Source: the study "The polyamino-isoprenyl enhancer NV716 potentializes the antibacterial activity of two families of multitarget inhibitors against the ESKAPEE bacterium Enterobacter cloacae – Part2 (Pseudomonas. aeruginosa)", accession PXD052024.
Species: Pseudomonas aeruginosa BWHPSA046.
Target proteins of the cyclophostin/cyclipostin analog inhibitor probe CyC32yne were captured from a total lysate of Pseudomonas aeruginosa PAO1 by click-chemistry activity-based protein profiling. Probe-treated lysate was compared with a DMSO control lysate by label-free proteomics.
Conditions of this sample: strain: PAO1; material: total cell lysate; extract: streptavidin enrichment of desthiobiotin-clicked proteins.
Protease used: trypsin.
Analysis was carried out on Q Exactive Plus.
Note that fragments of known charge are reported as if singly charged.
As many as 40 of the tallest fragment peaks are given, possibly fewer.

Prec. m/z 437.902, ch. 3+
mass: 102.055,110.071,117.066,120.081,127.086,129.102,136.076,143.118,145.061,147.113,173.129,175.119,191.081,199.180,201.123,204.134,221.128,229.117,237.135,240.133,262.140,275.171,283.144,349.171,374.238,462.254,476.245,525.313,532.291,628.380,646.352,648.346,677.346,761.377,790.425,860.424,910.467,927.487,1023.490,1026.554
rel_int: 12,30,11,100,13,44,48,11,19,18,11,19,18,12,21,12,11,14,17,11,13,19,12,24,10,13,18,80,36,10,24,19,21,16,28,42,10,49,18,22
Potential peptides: {"DGLVHISQISDK": "very high, 99%"}
Formula: C56H94N16O20
Calculated mass: 1310.6830 Da
Protein: Polyribonucleotide nucleotidyltransferase (pnp, Q9HV59)
Species: Pseudomonas aeruginosa
Precursor neutral mass: 1310.684 Da
Residues the ladder does not order: D1-L3, S7-Q8
Matched peaks: 110.071 H immonium; 129.102 y(1)-H2O; 145.061 a(2); 147.113 y(1); 262.140 y(2); 349.171 y(3); 462.254 y(4); 677.346 y(6); 790.425 y(7); 910.467 y(8)-NH3; 927.487 y(8); 1026.554 y(9)